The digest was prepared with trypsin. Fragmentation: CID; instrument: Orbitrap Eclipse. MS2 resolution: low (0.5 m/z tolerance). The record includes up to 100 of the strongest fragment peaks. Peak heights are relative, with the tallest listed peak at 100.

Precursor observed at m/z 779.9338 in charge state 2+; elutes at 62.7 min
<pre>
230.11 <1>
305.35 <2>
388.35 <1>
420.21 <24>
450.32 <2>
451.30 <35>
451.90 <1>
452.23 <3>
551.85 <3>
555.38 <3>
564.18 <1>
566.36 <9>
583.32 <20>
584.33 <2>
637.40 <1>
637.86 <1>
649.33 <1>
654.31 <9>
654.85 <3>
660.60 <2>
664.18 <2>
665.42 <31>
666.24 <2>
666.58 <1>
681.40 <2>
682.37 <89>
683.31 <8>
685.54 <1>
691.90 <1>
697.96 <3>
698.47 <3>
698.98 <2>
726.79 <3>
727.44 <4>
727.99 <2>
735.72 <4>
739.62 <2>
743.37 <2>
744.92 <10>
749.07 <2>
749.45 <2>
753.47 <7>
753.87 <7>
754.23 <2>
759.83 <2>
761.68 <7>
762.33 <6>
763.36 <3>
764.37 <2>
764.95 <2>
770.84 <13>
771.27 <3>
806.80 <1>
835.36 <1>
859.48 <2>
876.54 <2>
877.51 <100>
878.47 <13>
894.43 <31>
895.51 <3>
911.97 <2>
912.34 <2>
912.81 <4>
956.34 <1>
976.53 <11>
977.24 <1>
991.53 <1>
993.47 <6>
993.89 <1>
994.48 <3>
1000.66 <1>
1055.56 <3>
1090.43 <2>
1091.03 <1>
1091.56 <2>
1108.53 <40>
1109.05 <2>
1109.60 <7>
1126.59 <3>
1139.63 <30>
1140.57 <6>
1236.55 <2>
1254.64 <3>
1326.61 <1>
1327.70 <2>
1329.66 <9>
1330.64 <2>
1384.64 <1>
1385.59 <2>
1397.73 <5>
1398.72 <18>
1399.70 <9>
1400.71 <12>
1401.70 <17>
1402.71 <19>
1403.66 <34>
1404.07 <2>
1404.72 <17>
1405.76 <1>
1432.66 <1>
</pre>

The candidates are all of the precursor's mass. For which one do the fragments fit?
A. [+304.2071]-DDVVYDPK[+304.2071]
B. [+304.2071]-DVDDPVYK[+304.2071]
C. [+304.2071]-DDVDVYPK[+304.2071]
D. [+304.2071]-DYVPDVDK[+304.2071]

D, sequence [+304.2071]-DYVPDVDK[+304.2071].

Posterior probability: 0.99
Ion assignments: [(420.21, "b1"), (451.30, "y1"), (555.38, "a2"), (566.36, "y2"), (583.32, "b2"), (584.33, "b2 iso1"), (654.31, "a3"), (665.42, "y3"), (666.24, "y3 iso1"), (682.37, "b3"), (683.31, "b3 iso1"), (770.84, "precursor-H2O 2+"), (876.54, "b5-H2O"), (877.51, "y5"), (878.47, "y5 iso1"), (894.43, "b5"), (895.51, "b5 iso1"), (976.53, "y6"), (993.47, "b6"), (1108.53, "b7"), (1139.63, "y7"), (1140.57, "y7 iso1")]